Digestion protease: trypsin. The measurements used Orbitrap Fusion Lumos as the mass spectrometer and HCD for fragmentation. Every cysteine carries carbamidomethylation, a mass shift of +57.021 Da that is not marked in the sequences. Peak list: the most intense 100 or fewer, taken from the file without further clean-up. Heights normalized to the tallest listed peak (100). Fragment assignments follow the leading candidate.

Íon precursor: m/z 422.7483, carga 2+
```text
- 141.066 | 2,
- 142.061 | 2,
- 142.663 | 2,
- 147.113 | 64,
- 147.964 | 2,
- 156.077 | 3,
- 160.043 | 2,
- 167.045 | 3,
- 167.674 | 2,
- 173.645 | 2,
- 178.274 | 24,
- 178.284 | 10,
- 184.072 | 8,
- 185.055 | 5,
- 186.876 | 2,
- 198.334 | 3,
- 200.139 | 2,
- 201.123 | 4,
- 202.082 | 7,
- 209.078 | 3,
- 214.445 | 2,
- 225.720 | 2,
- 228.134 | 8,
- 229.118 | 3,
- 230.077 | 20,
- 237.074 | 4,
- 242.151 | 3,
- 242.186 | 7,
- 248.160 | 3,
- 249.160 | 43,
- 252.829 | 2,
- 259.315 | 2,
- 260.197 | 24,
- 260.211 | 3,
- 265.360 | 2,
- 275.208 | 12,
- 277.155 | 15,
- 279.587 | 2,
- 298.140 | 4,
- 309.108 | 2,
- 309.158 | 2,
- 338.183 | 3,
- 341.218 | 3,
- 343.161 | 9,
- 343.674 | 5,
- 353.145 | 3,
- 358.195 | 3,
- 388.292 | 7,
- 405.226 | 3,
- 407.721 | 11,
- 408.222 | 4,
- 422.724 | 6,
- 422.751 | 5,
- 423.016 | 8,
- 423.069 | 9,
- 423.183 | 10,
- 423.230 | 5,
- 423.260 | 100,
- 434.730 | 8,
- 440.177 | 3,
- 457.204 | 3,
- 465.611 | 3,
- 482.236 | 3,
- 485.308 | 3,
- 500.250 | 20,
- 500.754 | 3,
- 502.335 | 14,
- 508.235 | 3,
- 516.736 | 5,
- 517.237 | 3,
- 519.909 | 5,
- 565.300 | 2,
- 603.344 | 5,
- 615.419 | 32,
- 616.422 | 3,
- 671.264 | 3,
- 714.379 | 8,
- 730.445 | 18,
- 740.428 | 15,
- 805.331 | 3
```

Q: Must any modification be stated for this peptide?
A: None.

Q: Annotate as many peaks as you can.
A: y1 +K 147.113, y2 +K 275.208, y3 +L 388.292, y4 +N 502.335, y5 +L 615.419, y6 +D 730.445, b2 +ND 230.077, b3 +L 343.161, b4 +N 457.204, y4-17 485.308, b4-17 440.177, a2 202.082, precursor^2+ 422.751, internal LNL 341.218, y5 isotope 616.422

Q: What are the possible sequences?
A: NDLNLKK
Assignment confidence: near certain, 99%

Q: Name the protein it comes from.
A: Desmoplakin (DSP, P15924, Homo sapiens), residues 816 to 822 (other genes whose proteins hold it: 1).

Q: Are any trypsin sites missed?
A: The number of missed sites is 1: after K6.

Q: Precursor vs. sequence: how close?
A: Theory gives m/z 422.7480; the error is then +0.7 ppm.

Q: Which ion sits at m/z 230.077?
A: The m/z 230.077 peak is b2, meaning the first 2 residues (ND), charge 1+.